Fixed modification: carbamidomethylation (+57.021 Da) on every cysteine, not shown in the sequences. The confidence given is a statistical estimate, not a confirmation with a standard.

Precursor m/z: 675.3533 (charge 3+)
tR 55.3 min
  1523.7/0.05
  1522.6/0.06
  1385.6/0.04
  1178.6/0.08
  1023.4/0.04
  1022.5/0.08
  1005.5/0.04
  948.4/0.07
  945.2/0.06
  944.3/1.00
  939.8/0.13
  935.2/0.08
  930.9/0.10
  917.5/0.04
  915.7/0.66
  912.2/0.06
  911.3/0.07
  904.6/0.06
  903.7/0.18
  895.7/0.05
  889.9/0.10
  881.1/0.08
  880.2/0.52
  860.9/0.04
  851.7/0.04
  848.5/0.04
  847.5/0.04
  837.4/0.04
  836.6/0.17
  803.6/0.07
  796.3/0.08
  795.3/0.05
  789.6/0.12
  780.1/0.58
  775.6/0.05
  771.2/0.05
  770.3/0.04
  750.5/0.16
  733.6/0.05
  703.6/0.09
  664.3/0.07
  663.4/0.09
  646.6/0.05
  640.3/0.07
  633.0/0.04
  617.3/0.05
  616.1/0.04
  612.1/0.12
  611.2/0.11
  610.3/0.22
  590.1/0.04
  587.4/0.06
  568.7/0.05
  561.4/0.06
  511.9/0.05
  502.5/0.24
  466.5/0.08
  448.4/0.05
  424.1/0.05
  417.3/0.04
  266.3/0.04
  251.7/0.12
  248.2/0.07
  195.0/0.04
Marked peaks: 944.3 (y19++), 915.7 (y18++), 780.1 (y15++), 880.2 (y17++), 502.5 (y4), 903.7 (b10), 836.6 (y16++), 939.8 (b19++), 251.7 (y4++), 935.2 (y19-H2O++ or y8), 466.5 (b5), 1178.6 (y11), 1022.5 (y9), 248.2 (b3-H2O), 1522.6 (b16), 561.4 (y10++), 904.6 (b10 isotope), 733.6 (b8), 448.4 (b5-H2O), 646.6 (y12++), 424.1 (b9++), 511.9 (y9++), 1523.7 (b16 isotope), 617.3 (y5), 775.6 (y7), 266.3 (b3), 917.5 (y8-H2O), 1005.5 (y9-NH3), 1023.4 (y9 isotope), 195.0 (b2), 590.1 (y11++)
Peptide matches: {"HGASLPIGLGVSCSADRQAK": 0.99}
Formula: C84H142N28O28S; Calculated mass: 2023.0269 Da; Mass error: +5.5 ppm; Backbone bonds with an ion: 13 of 19; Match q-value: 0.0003; Precursor neutral mass: 2023.038 Da

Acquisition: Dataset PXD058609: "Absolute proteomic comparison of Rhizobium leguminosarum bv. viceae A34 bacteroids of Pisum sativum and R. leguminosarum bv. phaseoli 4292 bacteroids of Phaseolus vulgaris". Sample details: material: root nodule bacteroids. Peptides were generated by digestion with trypsin. Peptides were fragmented with CID and the spectra were recorded on LTQ Orbitrap. Fragments were measured at unit resolution, so match them within 0.5 m/z.